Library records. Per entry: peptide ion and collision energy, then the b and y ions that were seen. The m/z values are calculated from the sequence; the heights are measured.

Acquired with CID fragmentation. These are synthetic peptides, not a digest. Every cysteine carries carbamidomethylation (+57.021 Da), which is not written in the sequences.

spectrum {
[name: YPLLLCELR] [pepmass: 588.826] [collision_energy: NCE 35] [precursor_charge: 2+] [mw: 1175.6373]
175.119,30 [y1]
261.123,180 [b2]
288.203,250 [y2]
289.142,30 [y4^2]
345.684,50 [y5^2]
374.207,180 [b3]
402.226,40 [y6^2]
417.246,90 [y3]
458.768,300 [y7^2]
487.292,240 [b4]
507.294,1000 [y8^2]
577.276,720 [y4]
600.376,100 [b5]
690.360,930 [y5]
760.406,80 [b6]
803.444,680 [y6]
889.449,150 [b7]
916.528,510 [y7]
1002.533,40 [b8]
1013.581,90 [y8]
}

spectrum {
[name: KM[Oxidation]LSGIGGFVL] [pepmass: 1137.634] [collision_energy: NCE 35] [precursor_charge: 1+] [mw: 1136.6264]
476.254,20 [b4]
533.275,20 [b5]
646.359,190 [b6]
662.387,40 [y7]
703.381,90 [b7]
749.419,70 [y8]
760.402,70 [b8]
862.503,120 [y9]
907.471,330 [b9]
1006.539,1000 [b10]
1009.539,100 [y10]
}

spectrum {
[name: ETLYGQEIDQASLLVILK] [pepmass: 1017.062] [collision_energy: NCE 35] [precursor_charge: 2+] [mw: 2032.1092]
344.182,50 [b3]
373.281,280 [y3]
472.349,190 [y4]
492.826,10 [y9^2]
507.245,80 [b4]
564.266,40 [b5]
585.433,240 [y5]
606.882,20 [y11^2]
671.403,20 [y12^2]
692.325,100 [b6]
698.517,120 [y6]
735.432,60 [y13^2]
763.943,20 [y14^2]
785.549,390 [y7]
821.368,140 [b7]
845.475,730 [y15^2]
856.587,250 [y8]
902.017,360 [y16^2]
934.452,220 [b8]
952.541,80 [y17^2]
984.645,320 [y9]
1049.479,110 [b9]
1099.672,1000 [y10]
1177.537,90 [b10]
1212.756,610 [y11]
1248.574,180 [b11]
1335.606,50 [b12]
1341.799,490 [y12]
1448.690,100 [b13]
1469.857,110 [y13]
1526.879,480 [y14]
1561.774,130 [b14]
1660.843,330 [b15]
1689.942,60 [y15]
1773.927,100 [b16]
1887.011,30 [b17]
}

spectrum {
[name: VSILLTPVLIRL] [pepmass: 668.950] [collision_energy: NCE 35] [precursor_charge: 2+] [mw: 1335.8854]
288.203,250 [y2]
300.192,50 [b3]
401.287,70 [y3]
413.276,120 [b4]
462.816,20 [y8^2]
514.371,60 [y4]
519.358,20 [y9^2]
526.360,230 [b5]
575.900,120 [y10^2]
603.403,290 [b11^2]
613.440,10 [y5]
619.416,10 [y11^2]
627.408,250 [b6]
710.492,1000 [y6]
811.540,990 [y7]
823.529,30 [b8]
924.624,420 [y8]
936.613,60 [b9]
1037.708,150 [y9]
1049.697,230 [b10]
1150.792,20 [y10]
}

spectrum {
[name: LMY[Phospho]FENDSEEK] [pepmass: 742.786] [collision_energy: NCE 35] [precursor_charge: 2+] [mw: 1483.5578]
245.132,90 [b2]
276.155,40 [y2]
405.198,30 [y3]
425.675,30 [y7^2]
488.161,460 [b3]
492.230,180 [y4]
499.209,30 [y8^2]
607.257,190 [y5]
620.724,140 [y9^2]
635.230,160 [b4]
686.244,460 [y10^2]
721.300,510 [y6]
764.273,130 [b5]
850.342,280 [y7]
878.315,100 [b6]
993.342,130 [b7]
997.411,600 [y8]
1080.374,40 [b8]
1209.417,50 [b9]
1240.441,1000 [y9]
1338.460,80 [b10]
1371.481,40 [y10]
}